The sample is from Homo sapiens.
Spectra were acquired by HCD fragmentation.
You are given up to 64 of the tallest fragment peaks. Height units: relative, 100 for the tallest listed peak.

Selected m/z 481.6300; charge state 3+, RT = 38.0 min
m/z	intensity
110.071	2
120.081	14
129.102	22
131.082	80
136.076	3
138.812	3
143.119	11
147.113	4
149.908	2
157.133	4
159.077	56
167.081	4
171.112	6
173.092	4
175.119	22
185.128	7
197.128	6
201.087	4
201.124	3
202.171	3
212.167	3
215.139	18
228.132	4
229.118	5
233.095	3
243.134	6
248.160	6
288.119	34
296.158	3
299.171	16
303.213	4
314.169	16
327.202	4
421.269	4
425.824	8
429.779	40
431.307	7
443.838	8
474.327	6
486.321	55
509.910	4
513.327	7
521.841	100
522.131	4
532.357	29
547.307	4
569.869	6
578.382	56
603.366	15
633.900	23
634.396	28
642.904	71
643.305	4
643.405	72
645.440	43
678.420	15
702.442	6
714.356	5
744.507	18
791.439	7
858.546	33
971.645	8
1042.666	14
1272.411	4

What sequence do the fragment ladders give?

The 3+ precursor ion, m/z 481.6300, has neutral mass 1441.868 Da.

The y ions, taken from the C-terminus, build up from water plus a proton (19.018):
y1 175.119: +156.101 = R
y2 303.213: +128.094 = K
y3 431.307: +128.094 = K
y4 532.357: +101.050 = T
y5 645.440: +113.083 = L/I
y6 744.507: +99.067 = V
y7 858.546: +114.039 = N
y8 971.645: +113.099 = L/I
y9 1042.666: +71.021 = A
Going from the last y ion to the whole peptide (MH+): 400.21 = a stretch that the mass alone does not identify

b series from the N-terminal end, starting value H+ (1.007):
b2 159.077: +158.070 = a gap consistent with A + S, or G + T
b3 288.119: +129.042 = E

Between the cleavages of b 288.119 and y 1042.666, by the precursor mass: 113.10 = L/I

What the steps support is (158.070 Da)ELALNVLTKKR; they leave the rest open. Leu and Ile weigh the same, so both are written L.

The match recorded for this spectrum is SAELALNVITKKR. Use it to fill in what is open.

The gap of 158.070 is SA, calculated 158.069.
Peptide mass: 1441.862 Da (calculated).

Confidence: 99%
Peak assignments:
521.841	y9++
131.082	a2+
643.405	y11++ M+1
642.904	y11++
578.382	y10++
159.077	b2+
486.321	y8++
645.440	y5+
429.779	y7++
288.119	b3+
858.546	y7+
532.357	y4+
634.396	y11-NH3++
633.900	y11-H2O++
175.119	y1+
744.507	y6+
215.139	int. IT
299.171	int. ALN
314.169	int. AEL
678.420	y12++
1042.666	y9+
971.645	y8+
431.307	y3+
185.128	int. LA
513.327	y9-NH3++
197.128	int. IT-H2O
243.134	int. EL
569.869	y10-NH3++
157.133	int. LA-CO
327.202	int. LNV
173.092	int. AE-CO
228.132	int. LN
421.269	y7-NH3++
201.087	int. AE
303.213	y2+
296.158	int. AEL-H2O